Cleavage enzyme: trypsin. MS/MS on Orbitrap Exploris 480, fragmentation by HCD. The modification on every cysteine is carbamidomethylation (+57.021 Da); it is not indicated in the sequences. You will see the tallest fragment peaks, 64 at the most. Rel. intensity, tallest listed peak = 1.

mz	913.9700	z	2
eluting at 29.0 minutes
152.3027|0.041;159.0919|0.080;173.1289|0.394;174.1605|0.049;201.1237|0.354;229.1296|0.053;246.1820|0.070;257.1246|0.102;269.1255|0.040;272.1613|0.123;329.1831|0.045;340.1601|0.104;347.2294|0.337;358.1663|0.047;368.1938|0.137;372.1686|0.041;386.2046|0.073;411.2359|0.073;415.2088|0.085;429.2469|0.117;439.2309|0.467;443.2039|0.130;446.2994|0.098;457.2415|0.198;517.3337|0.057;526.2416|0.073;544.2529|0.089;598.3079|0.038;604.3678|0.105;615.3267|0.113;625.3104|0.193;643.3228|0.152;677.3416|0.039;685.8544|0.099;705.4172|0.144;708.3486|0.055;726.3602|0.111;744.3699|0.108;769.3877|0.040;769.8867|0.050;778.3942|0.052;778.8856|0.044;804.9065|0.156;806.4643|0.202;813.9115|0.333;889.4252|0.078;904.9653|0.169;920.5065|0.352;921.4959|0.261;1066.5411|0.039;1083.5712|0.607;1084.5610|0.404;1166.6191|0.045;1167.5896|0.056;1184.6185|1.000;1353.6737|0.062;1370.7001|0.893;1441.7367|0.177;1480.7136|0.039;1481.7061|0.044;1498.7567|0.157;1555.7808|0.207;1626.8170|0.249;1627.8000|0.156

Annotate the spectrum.
159.0919 → imm W
173.1289 → a2
201.1237 → b2
246.1820 → y2
257.1246 → internal AGGA
272.1613 → b3
329.1831 → b4
347.2294 → y3
368.1938 → b5-H2O
372.1686 → internal GGAW
386.2046 → b5
429.2469 → a6
439.2309 → b6-H2O
446.2994 → y4
457.2415 → b6
517.3337 → y5
604.3678 → y6
615.3267 → a7
625.3104 → b7-H2O
643.3228 → b7
677.3416 → y12-NH3²⁺
685.8544 → y12²⁺
705.4172 → y7
726.3602 → b8-H2O
744.3699 → b8
769.3877 → y15-H2O²⁺
769.8867 → y15-NH3²⁺
778.3942 → y15²⁺
804.9065 → y16-H2O²⁺
806.4643 → y8
813.9115 → y16²⁺
889.4252 → b9-H2O
904.9653 → prec-H2O²⁺
920.5065 → y9
1066.5411 → y10-NH3
1083.5712 → y10
1166.6191 → y11-H2O
1167.5896 → y11-NH3
1184.6185 → y11
1353.6737 → y12-NH3
1370.7001 → y12
1441.7367 → y13
1480.7136 → b15
1481.7061 → b15 iso1
1498.7567 → y14
1555.7808 → y15
1626.8170 → y16

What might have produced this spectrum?
TVAGGAWTYNTTSAVTVK (0.99)

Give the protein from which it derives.
Large ribosomal subunit protein eL43 (Rpl37a, P61514), residues 63 to 80.

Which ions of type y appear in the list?
y2, y3, y4, y5, y6, y7, y8, y9, y10, y11, y12, y13, y14, y15 and y16.

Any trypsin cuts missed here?
None present.